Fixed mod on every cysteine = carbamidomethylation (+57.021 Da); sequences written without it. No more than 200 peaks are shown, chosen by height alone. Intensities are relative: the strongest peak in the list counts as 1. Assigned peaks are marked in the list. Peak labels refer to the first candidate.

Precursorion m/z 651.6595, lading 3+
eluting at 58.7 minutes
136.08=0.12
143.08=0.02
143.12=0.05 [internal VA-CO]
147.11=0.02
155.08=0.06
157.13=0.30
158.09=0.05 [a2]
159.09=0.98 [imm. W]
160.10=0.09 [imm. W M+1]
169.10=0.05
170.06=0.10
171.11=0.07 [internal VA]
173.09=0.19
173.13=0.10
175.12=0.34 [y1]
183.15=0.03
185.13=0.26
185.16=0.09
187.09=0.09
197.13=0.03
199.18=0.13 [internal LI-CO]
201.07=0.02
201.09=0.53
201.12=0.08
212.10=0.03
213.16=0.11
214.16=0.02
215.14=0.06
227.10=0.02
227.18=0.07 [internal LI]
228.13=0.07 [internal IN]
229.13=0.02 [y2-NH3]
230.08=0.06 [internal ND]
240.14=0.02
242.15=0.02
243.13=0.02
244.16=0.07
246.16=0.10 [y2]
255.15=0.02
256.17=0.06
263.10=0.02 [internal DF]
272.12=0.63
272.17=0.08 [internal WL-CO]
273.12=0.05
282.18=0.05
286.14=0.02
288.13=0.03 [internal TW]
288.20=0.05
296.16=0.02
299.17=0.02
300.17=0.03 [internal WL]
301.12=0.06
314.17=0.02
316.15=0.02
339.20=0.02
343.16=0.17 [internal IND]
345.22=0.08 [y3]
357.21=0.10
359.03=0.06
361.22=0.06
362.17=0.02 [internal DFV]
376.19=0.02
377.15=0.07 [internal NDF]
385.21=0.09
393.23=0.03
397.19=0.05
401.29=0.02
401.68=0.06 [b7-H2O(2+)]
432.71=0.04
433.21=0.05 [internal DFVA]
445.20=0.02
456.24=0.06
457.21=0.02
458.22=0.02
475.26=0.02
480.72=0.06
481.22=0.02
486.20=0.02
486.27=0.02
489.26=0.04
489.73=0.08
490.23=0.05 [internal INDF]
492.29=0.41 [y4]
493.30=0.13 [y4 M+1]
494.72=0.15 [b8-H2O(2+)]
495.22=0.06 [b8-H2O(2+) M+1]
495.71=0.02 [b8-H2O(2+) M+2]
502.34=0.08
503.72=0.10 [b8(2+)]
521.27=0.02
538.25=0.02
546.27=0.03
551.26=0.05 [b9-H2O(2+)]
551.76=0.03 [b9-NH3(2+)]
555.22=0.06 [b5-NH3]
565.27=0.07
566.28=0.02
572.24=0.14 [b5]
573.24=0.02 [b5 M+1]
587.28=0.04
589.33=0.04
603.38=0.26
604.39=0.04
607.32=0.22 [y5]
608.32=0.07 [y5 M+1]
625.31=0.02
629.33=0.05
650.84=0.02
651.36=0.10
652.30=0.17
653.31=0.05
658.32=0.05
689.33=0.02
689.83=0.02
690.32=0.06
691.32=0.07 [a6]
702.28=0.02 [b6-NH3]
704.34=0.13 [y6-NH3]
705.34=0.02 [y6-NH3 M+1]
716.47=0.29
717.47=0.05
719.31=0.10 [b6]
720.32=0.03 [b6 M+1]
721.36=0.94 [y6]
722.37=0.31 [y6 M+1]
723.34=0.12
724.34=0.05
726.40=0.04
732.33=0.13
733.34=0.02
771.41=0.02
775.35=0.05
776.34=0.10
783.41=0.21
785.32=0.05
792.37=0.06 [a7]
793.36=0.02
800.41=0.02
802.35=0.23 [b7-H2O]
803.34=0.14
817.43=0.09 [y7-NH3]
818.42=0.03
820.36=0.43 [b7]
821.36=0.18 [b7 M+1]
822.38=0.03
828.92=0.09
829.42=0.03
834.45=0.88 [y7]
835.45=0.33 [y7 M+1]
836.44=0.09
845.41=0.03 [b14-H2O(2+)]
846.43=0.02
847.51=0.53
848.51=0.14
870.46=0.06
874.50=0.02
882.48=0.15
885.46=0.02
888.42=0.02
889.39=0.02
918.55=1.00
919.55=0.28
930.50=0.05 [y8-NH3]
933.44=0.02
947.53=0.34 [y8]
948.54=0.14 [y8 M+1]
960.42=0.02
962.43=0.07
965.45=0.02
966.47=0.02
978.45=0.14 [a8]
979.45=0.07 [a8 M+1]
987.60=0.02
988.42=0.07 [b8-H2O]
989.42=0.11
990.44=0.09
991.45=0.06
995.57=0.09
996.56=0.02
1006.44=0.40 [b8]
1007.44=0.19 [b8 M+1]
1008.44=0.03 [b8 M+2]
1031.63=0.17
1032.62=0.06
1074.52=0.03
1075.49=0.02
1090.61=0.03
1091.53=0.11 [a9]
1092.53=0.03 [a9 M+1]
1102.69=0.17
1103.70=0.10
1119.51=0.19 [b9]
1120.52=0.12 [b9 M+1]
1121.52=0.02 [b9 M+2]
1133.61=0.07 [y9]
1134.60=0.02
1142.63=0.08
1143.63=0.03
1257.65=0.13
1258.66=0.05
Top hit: QGRDDFTWLINDFVAR (prob. 99%)
PTMs: none | Chemical formula: C88H129N25O26 | Theoretical neutral mass: 1951.9541 Da | Error: +1.3 ppm | Bonds covered: 11 of 15 | From protein: Roadblock/LAMTOR2 domain-containing protein (FRAAL1813, Q0RPR6) | Protein positions: 12-27 | Protein's organism: Frankia alni | Observed mass: 1951.957 Da | Order not shown by the fragments: Q1-D5
Further peaks fit a co-eluting peptide: AEAIAMITTLLR [z=2] - 201.09 (b2) | 272.12 (b3) | 288.20 (y2) | 385.21 (b4) | 401.29 (y3) | 456.24 (b5) | 502.34 (y4) | 603.38 (y5) | 716.47 (y6) | 847.51 (y7) | 918.55 (y8) | 1031.63 (y9)

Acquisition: The sample was sourced from Frankia alni ACN14a. Conditions of this sample: strain: ACN14a. Digestion was done with trypsin. For these measurements the instrument was Q Exactive.